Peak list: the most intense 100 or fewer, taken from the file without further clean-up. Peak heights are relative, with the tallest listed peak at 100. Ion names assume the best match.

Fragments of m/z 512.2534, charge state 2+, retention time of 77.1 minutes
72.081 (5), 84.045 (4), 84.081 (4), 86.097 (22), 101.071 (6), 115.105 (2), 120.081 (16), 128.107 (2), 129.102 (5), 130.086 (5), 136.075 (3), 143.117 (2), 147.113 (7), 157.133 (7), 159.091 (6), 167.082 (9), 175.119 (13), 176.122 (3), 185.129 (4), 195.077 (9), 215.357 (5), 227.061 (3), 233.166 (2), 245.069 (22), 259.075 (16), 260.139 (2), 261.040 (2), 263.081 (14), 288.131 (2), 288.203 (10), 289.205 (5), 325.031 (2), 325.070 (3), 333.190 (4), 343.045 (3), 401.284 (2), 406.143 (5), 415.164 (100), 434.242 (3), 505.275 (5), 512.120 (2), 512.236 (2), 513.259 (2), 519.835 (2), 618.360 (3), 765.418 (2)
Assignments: y1 +K 147.113, y2 +W 333.190, y3 +T 434.242, y4 +A 505.275, y5 +L 618.360, b2 +[Gln->pyro-Glu]-QM[Oxidation] 259.075, b3 +F 406.143, y1-H2O 129.102, y1-NH3 130.086, b2-CH4SO 195.077, a1 84.045, imm(K-NH3) 84.081, imm(L/I) 86.097, imm(Q) 101.071, imm(F) 120.081, imm(W) 159.091
Proposed sequence: [Gln->pyro-Glu]-QM[Oxidation]FLATWK
Posterior probability: 0.99
Chemical formula: C49H70N10O12S | Theoretical neutral mass: 1022.4895 Da | Error: +2.6 ppm | Matched intensity: 34% | Bonds covered: 6 of 7 | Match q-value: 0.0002 | Protein match: AP-1 complex subunit beta-1 (AP1B1, Q10567) | Measured neutral mass: 1022.492 Da | Order not fixed by the main ion series: Q1-M2

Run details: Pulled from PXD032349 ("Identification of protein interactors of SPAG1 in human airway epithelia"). Organism: Homo sapiens. Cleavage enzyme: trypsin. Measured on Q Exactive HF (HCD).